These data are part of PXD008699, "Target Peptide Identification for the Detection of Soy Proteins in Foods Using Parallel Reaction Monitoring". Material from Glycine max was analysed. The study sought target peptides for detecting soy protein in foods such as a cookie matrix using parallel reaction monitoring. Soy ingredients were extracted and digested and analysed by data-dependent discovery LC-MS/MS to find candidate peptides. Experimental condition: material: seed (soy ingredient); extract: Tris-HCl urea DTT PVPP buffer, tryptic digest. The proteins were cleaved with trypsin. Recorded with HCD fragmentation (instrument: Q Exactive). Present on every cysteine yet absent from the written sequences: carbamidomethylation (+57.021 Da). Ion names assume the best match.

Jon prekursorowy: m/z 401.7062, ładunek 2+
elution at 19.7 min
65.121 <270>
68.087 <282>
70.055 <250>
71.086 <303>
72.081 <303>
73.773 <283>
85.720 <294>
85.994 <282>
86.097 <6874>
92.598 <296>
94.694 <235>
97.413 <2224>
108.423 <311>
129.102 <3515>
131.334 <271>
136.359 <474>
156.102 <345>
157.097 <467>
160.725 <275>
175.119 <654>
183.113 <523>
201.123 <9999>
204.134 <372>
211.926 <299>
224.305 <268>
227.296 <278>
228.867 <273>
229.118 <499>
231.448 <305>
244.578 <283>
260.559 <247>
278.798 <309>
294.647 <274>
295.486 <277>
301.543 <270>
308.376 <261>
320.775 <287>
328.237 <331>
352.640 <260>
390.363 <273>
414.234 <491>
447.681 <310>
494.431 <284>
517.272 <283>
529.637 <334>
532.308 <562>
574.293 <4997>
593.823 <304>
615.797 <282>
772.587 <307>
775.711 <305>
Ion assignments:
201.123 → a2
86.097 → imm. L/I
574.293 → y5
175.119 → y1
229.118 → b2
517.272 → y4
Likeliest peptide: DIGDINR - 70%
Precursor neutral mass: 801.398 Da